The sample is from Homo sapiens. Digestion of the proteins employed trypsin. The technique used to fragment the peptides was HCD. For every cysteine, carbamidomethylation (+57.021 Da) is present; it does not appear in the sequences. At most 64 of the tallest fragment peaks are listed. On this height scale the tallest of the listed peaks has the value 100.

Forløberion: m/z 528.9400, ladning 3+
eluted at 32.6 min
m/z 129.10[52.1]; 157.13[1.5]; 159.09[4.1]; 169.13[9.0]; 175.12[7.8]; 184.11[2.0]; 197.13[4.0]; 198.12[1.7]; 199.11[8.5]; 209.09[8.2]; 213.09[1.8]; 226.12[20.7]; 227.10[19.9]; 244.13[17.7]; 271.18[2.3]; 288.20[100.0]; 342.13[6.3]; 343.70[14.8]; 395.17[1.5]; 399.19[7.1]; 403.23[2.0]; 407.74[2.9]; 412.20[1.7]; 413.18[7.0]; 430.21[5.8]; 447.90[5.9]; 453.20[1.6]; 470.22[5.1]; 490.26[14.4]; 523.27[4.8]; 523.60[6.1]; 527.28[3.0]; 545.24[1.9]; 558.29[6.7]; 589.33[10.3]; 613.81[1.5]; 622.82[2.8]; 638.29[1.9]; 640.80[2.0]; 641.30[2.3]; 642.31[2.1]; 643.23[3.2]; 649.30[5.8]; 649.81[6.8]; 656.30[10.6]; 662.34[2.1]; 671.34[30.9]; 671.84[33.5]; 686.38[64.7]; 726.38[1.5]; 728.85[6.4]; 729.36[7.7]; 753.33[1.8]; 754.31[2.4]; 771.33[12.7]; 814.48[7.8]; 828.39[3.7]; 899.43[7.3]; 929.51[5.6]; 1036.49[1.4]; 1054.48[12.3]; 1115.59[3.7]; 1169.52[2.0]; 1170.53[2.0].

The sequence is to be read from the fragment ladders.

Taking the precursor at m/z 528.9400 with its charge of 3+, we get a neutral mass of 1583.798 Da.

Series: y; read from: C-terminus; start: water plus a proton (19.018):
y1 175.12: +156.10 = R
y2 288.20: +113.08 = L/I
y3 403.23: +115.03 = D
y4 490.26: +87.03 = S
y5 589.33: +99.07 = V
y6 686.38: +97.05 = P
y7 814.48: +128.10 = K
y8 929.51: +115.03 = D
y9 1115.59: +186.08 = W
Last y -> MH+ (whole peptide): 469.22 = an unassigned stretch

b series, N-terminal end first, starting from the mass of a proton (1.007):
b2 244.13: +243.12 = maybe D + K, or R + S; order not shown
b4 470.22: +226.09 = maybe E + P; order not shown
b5 656.30: +186.08 = W
b6 771.33: +115.03 = D
b7 899.43: +128.10 = K

What the steps support is [243.12][226.09]WDKPVSDLR; they leave the rest open. Read L as L or I.

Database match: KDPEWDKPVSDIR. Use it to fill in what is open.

- KD: calculated 243.122, observed 243.12
- PE: calculated 226.095, observed 226.09
Its calculated mass is 1583.794 Da, and the precursor gives 1583.798.

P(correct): 99%
Matched peaks: 159.09 imm. W | 169.13 int. PV-28 | 175.12 y1 | 197.13 int. PV | 213.09 int. DP | 226.12 b2-18 | 227.10 b2-17 | 244.13 b2 | 271.18 y2-17 | 288.20 y2 | 342.13 int. DPE | 343.70 y6(2+) | 395.17 int. PEW-18 | 399.19 int. PVSD | 403.23 y3 | 407.74 y7(2+) | 413.18 int. PEW | 430.21 int. WDK | 447.90 y11(3+) | 453.20 b4-17 | 470.22 b4 | 490.26 y4 | 523.27 parent-17(3+) | 523.60 parent-17(3+) isotope | 558.29 y9(2+) | 589.33 y5 | 613.81 y10-18(2+) | 622.82 y10(2+) | 638.29 b5-18 | 640.80 b11-17(2+) | 641.30 b11-17(2+) isotope | 649.30 b11(2+) | 649.81 b11(2+) isotope | 656.30 b5 | 662.34 y11-18(2+) | 671.34 y11(2+) | 671.84 y11(2+) isotope | 686.38 y6 | 728.85 y12(2+) | 729.36 y12(2+) isotope | 771.33 b6 | 814.48 y7 | 899.43 b7 | 929.51 y8 | 1115.59 y9